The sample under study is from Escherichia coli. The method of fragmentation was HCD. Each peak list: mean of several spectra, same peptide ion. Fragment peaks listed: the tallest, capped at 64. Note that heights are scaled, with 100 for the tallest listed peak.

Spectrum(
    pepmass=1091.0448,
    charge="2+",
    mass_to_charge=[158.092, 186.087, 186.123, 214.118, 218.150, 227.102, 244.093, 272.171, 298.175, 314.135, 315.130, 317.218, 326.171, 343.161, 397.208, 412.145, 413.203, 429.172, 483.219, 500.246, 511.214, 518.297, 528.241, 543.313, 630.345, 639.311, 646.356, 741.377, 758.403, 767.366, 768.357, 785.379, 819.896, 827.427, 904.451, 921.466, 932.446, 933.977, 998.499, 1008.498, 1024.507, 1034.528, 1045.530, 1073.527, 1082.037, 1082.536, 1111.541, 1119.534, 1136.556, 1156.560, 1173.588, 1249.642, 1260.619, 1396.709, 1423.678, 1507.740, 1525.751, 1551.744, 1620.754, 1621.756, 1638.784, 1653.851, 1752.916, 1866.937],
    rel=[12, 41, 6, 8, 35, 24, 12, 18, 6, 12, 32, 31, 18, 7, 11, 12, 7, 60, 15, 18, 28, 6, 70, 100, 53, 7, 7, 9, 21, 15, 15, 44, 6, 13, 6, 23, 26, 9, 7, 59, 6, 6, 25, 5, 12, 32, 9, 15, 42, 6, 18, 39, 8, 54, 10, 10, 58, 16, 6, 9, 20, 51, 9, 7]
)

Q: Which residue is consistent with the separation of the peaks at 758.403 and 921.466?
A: The two peaks differ by 163.063; this matches tyrosine (Y), residue mass 163.063.

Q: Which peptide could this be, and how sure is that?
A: NAENVKEFLQSYQSPEVAK
Estimated probability: 0.99
Next best: nothing close

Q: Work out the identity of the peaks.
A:
218.150,y2
317.218,y3
543.313,y5
630.345,y6
758.403,y7
921.466,y8
1008.498,y9
1136.556,y10
1249.642,y11
1396.709,y12
1525.751,y13
1653.851,y14
827.427,y14²⁺
1752.916,y15
933.977,y16²⁺
998.499,y17²⁺
186.087,b2
315.130,b3
429.172,b4
528.241,b5
785.379,b7
932.446,b8
1045.530,b9
1173.588,b10
1260.619,b11
1423.678,b12
1551.744,b13
1638.784,b14
819.896,b14²⁺
741.377,y7-NH3
1119.534,y10-NH3
1507.740,y13-H2O
412.145,b4-NH3
511.214,b5-NH3
639.311,b6-NH3
767.366,b7-H2O
768.357,b7-NH3
1156.560,b10-NH3
1620.754,b14-H2O
1621.756,b14-NH3
158.092,a2
500.246,a5
904.451,a8
1082.037,precursor-H2O²⁺
1082.536,precursor-NH3²⁺
186.123,int(NV-CO)
214.118,int(NV)
227.102,int(PE)
244.093,int(EN)
314.135,int(SPE)
326.171,int(PEV)
343.161,int(ENV)
397.208,int(PEVA)
413.203,int(SPEV)
518.297,int(KEFL)

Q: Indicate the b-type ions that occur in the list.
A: b2, b3, b4, b5, b7, b8, b9, b10, b11, b12, b13 and b14.

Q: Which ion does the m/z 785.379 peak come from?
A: It is b7 at m/z 785.379: the first 7 residues (NAENVKE), charge 1+.

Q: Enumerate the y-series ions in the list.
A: y2, y3, y5, y6, y7, y8, y9, y10, y11, y12, y13, y14, y15, y16 and y17.